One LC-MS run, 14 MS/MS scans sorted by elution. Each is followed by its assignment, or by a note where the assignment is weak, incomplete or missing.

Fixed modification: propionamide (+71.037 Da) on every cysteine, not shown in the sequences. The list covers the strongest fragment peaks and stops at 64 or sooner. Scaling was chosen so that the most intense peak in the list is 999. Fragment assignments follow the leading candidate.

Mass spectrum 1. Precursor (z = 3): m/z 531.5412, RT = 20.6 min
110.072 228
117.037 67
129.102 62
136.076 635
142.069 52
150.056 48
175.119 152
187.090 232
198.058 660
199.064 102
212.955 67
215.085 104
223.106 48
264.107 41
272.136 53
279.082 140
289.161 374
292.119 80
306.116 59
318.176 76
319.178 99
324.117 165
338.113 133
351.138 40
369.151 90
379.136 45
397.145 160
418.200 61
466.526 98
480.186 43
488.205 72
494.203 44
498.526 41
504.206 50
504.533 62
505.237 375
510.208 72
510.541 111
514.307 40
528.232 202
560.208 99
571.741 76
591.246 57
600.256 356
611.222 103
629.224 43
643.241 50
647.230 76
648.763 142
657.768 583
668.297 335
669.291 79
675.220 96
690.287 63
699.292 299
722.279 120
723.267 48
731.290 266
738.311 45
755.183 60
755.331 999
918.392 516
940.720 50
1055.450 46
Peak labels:
110.072	imm. H
136.076	imm. Y
175.119	y1
215.085	b2-CH4SO
272.136	y2-NH3
279.082	b2
289.161	y2
338.113	b6++
397.145	internal N(deam)GSH
418.200	y3
488.205	y4-NH3
505.237	y4
510.208	precursor-CH4SO+++
510.541	precursor-CH4SO+++ M+1
528.232	y8++
571.741	y9++
591.246	y10-H2O++
600.256	y10++
611.222	b6-CH4SO
648.763	y11-H2O++
657.768	y11++
668.297	y5
675.220	b6
699.292	y12-CH4SO++
722.279	y12-H2O++
731.290	y12++
755.331	y6
918.392	y7
1055.450	y8
Interpretation: MM(ox)N(deam)GSHYSYSENR (0.85); M(ox)MN(deam)GSHYSYSENR (0.15)

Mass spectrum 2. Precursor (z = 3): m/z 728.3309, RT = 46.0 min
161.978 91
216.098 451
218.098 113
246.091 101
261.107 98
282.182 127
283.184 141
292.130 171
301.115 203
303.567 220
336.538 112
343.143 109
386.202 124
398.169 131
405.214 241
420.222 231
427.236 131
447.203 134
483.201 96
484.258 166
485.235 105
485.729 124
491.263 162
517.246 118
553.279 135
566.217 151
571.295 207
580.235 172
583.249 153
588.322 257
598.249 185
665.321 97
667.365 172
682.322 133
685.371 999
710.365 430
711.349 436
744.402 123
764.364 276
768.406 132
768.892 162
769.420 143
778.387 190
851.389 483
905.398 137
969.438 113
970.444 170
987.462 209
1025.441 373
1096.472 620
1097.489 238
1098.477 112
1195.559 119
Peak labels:
292.130	b2
301.115	internal GNE
398.169	internal PGNE
405.214	b3
420.222	y3
484.258	b4-H2O
485.235	b4-NH3
491.263	y4
583.249	internal PGNEQG
764.364	y7
851.389	y8
969.438	b9-H2O
970.444	b9-NH3
987.462	b9
1025.441	y9
1096.472	y10
1195.559	y11
Interpretation: QYLPGNEQGVACSGSEASWK isolated at M+1 (0.80); QYLPGN(deam)EQGVACSGSEASWK (0.05)

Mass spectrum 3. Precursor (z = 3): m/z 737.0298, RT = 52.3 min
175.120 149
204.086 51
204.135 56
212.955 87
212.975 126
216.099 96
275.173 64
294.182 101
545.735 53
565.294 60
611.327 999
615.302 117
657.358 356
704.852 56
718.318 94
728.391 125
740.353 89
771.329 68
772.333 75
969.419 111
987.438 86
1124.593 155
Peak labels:
204.135	y2
216.099	b2
275.173	y3
611.327	y13++
657.358	y7
728.391	y8
771.329	b9-H2O
772.333	b9-H2O M+1
969.419	b11-H2O
987.438	b11
1124.593	y12
Interpretation: SQGGGDSISPTPPEGLAPGVEAGK isolated at M+1 (0.90)

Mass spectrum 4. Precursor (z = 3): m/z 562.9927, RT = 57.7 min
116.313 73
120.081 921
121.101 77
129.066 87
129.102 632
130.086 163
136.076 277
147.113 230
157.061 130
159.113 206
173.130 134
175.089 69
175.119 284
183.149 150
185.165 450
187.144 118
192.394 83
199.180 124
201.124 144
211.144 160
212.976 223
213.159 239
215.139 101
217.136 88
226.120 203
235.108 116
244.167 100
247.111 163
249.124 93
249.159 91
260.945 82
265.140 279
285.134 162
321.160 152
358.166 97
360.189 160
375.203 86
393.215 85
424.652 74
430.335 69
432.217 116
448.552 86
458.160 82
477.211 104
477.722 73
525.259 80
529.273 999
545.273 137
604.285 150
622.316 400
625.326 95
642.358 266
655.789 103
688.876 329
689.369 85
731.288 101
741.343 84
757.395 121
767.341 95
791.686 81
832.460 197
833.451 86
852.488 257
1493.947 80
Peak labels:
175.119	y1
185.165	a2
213.159	b2
226.120	internal PGA
265.140	y5++
358.166	y3-NH3
375.203	y3
393.215	internal PPPT
432.217	y4
529.273	y5
622.316	internal PPPTTQ
625.326	y6-NH3
642.358	y6
688.876	y13++
852.488	y8
Interpretation: VLPPPTTQPLLPGAER isolated at M+1 (0.99)

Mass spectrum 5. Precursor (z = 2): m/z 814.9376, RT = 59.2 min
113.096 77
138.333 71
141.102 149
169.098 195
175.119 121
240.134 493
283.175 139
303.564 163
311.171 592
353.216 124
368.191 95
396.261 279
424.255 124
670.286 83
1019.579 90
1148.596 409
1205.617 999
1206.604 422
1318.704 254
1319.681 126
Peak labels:
141.102	a2
169.098	b2
175.119	y1
240.134	b3
283.175	a4
311.171	b4
353.216	internal PAAI
396.261	a5
424.255	b5
1148.596	y10
1205.617	y11
1318.704	y12
Interpretation: APAAIGPYSQ(deam)AVLVDR (0.75)

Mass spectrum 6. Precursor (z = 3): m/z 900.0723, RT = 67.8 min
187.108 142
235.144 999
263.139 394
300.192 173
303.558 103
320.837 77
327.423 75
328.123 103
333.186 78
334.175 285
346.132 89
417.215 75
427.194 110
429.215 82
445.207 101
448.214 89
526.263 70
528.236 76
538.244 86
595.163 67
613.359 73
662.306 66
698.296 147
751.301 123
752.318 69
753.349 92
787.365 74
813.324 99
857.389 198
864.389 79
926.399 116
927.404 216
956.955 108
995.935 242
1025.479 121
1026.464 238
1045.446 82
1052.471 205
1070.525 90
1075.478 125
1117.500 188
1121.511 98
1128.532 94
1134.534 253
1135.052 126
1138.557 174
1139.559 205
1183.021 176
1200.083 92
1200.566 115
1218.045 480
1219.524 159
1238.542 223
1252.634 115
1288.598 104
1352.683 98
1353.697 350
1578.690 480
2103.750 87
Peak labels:
235.144	a2
263.139	b2
334.175	b3
445.207	internal AMEL
448.214	y4
538.244	y9++
751.301	y6
864.389	y7
995.935	y18++
1052.471	y19++
1075.478	y9
1218.045	y22++
1238.542	y10
1578.690	y14
Interpretation: YVAMELGFAHPGADYPNICEGTDR isolated at M+1 (0.90)

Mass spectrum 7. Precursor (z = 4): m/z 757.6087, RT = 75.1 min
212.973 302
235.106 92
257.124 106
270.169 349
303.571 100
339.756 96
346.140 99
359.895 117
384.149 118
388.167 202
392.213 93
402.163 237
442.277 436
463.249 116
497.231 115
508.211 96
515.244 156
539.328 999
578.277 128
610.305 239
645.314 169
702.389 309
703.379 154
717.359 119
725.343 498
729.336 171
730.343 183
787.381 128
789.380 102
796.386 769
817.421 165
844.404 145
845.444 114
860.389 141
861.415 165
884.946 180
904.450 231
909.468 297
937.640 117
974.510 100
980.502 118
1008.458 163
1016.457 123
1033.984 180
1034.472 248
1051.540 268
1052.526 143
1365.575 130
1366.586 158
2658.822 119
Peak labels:
270.169	y5++
346.140	internal VDM
384.149	b5-H2O
402.163	b5
442.277	y4
497.231	b6-H2O
515.244	b6
539.328	y5
702.389	y6
729.336	b8
730.343	b8 M+1
817.421	y7
860.389	b9
904.450	y8
1033.984	y18++
Interpretation: SGDAAIVDMVPGKPM(ox)CVESFSDYPPLGR isolated at M+2 (0.60); SGDAAIVDMVP(ox)GKPMCVESFSDYPPLGR isolated at M+2 (0.25)

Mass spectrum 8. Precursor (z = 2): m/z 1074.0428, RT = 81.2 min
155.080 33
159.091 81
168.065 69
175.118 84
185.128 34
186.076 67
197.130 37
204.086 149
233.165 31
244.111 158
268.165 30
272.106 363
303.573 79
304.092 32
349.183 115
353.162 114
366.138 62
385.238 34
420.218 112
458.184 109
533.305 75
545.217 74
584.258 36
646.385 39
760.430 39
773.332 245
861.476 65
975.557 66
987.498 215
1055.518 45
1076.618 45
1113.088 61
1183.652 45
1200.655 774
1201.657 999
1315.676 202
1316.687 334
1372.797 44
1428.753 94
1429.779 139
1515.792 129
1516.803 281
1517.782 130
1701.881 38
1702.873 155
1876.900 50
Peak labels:
155.080	b2-H2O
159.091	imm. W
175.118	y1
349.183	y3
420.218	y4
458.184	internal PCW
533.305	y5
545.217	internal PCWS
646.385	y6
760.430	y7
773.332	internal PCWSLD
861.476	y8
1200.655	y11
1201.657	y11 M+1
1315.676	y12
1316.687	y12 M+1
1428.753	y13
1515.792	y14
1516.803	y14 M+1
1701.881	y15
1702.873	y15 M+1
Interpretation: TAPCWSLDPELTNILASSR isolated at M+2 (0.99)

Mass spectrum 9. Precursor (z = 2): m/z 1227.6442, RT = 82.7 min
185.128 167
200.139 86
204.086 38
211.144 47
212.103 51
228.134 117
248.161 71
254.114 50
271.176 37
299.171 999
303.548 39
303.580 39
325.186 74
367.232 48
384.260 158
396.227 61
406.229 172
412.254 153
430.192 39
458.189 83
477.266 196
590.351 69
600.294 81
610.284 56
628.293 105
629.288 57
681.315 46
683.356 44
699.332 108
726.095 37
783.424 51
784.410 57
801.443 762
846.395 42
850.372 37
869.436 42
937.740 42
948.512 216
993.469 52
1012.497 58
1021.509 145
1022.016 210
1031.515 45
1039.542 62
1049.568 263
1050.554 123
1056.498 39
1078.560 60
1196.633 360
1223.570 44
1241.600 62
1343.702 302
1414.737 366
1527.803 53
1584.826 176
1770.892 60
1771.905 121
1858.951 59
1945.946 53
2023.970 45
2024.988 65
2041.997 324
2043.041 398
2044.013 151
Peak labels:
185.128	b2
200.139	internal LN-CO
211.144	internal LP
212.103	internal PN
228.134	internal LN
248.161	y2
271.176	a3
299.171	b3
325.186	internal NLP
384.260	a4
406.229	y4
412.254	b4
458.189	internal PSSGE
477.266	y5
590.351	y6
784.410	y8-NH3
801.443	y8
869.436	b9
948.512	y9
1012.497	y20-H2O++
1021.509	y20++
1022.016	y20++ M+1
1039.542	b11
1049.568	y10
1196.633	y11
1343.702	y12
1414.737	y13
1527.803	y14
1584.826	y15
1770.892	y17
1771.905	y17 M+1
2024.988	y20-NH3
2041.997	y20
Interpretation: ALNLPSSGEGLAFFTFPNIASATK isolated at M+1 (0.99)

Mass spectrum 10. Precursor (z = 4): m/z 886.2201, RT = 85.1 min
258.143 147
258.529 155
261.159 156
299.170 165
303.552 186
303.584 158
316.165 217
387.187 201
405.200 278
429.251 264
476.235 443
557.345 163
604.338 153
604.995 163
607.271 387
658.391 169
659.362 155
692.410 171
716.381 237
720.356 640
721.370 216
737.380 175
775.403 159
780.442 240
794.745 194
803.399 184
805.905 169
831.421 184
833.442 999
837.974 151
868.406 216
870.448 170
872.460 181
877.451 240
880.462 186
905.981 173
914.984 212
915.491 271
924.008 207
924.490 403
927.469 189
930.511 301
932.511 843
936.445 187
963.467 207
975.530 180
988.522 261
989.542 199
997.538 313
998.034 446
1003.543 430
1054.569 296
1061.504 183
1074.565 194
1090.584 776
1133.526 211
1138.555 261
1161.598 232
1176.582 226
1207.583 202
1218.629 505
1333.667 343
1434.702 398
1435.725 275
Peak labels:
258.143	y2-H2O
261.159	internal FI
316.165	internal PAF
387.187	y3-H2O
405.200	y3
429.251	internal PAFI
476.235	y4
557.345	b5
607.271	y5
658.391	b12++
720.356	y6
775.403	b22+++
833.442	y7
872.460	b17-NH3++
915.491	y8-NH3
924.490	b18++
932.511	y8
998.034	b19++
1003.543	y9
1054.569	b20++
1090.584	y10
1161.598	y11
1218.629	y12
1333.667	y13
1434.702	y14
Interpretation: LKPAFIKPYGTVTAAN(deam)SSFLTDGASAVLIMAEEK (0.45); LKPAFIKPYGTVTAANSSFLTDGASAVLIMAEEK isolated at M+1 (0.15)

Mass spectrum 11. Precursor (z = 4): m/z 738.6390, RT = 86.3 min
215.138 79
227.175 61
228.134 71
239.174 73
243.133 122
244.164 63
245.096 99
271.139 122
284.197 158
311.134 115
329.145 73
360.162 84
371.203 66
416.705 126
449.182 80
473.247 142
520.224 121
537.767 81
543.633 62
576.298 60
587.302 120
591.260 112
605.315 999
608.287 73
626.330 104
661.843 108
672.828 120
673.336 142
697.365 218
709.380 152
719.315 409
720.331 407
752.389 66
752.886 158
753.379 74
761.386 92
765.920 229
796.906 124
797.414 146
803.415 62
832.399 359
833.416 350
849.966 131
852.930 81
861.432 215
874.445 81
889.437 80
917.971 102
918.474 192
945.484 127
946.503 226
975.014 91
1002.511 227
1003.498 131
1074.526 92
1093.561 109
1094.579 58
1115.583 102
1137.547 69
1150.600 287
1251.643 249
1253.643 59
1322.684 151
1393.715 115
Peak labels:
215.138	internal LE-CO
227.175	internal LI
243.133	internal LE
245.096	internal PM(ox)
271.139	internal AAQ
284.197	b3
311.134	internal EAQ-H2O
329.145	internal EAQ
371.203	y3
449.182	internal PM(ox)GF
520.224	internal PM(ox)GFA
587.302	y5-H2O
591.260	internal PM(ox)GFAA
605.315	y5
626.330	y11++
661.843	y12++
697.365	y13++
720.331	y6
752.389	y14-H2O++
752.886	y14-NH3++
761.386	y14++
796.906	y15++
797.414	y15++ M+1
803.415	b8
833.416	y7
852.930	y16-NH3++
861.432	y16++
874.445	b9
889.437	y25+++
917.971	y17++
918.474	y17++ M+1
946.503	y8
1002.511	b10
1093.561	y9
1115.583	b11
1150.600	y10
1251.643	y11
1322.684	y12
1393.715	y13
Interpretation: GLIPM(ox)GFAAQLLEAQAATGFLLDPHSHK isolated at M+2 (0.95)

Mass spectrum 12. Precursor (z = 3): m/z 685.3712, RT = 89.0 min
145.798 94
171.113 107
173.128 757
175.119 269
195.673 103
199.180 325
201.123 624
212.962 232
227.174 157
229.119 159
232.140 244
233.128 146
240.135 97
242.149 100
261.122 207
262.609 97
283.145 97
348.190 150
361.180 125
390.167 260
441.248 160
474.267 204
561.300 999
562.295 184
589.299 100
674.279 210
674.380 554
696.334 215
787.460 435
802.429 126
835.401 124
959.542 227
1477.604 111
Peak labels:
173.128	a2
175.119	y1
199.180	internal LL-CO
201.123	b2
227.174	internal LL
232.140	y2
233.128	internal PY-CO
261.122	internal PY
348.190	b3
361.180	y3
390.167	internal PYE
474.267	y4
561.300	y5
674.380	y6
787.460	y7
959.542	y9
Interpretation: TVFPYEPFLTALLSLEGR isolated at M+1 (0.99)

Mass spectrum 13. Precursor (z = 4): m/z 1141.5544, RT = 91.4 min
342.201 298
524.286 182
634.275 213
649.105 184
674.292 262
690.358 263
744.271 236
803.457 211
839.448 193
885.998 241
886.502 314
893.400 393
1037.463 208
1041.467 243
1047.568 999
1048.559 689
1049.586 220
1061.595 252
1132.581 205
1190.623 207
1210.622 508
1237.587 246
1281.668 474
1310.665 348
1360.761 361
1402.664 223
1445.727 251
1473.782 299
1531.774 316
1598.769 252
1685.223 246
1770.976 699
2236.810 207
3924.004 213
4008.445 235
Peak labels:
524.286	y9++
690.358	y6
803.457	y7
893.400	b8
1047.568	y9
1210.622	y10
1237.587	b22-NH3++
1281.668	y11
1531.774	y13
Interpretation: EFTEDSAIFEDGTVFKAIDYVIFATGYSYAYPFLDDSIIK isolated at M+2 (0.60)

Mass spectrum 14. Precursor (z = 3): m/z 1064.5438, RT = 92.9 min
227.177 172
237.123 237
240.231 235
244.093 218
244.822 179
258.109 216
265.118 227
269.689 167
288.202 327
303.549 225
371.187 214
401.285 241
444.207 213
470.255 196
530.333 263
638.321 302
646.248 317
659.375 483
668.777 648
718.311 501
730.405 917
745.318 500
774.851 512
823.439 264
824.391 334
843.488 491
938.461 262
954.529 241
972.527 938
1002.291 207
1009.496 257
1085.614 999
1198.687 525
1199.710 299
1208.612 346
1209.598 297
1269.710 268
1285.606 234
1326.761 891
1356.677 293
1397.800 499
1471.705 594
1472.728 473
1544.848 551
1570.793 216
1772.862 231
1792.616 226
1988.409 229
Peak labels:
258.109	internal QE
288.202	y2
401.285	y3
530.333	y4
646.248	b5
659.375	y5
730.405	y6
745.318	b6
843.488	y7
954.529	y8-H2O
972.527	y8
1085.614	y9
1198.687	y10
1326.761	y12
1397.800	y13
1544.848	y14
Interpretation: MQEQEVGDGTNFVLVFAGALLELAEELLR (0.99)

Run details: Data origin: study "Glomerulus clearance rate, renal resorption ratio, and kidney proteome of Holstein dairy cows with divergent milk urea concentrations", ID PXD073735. The sample comes from Bos taurus. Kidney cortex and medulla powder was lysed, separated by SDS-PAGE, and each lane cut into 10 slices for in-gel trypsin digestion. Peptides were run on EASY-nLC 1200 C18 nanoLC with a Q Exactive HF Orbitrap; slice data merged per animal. The proteins had been digested by trypsin. Run on Q Exactive HF.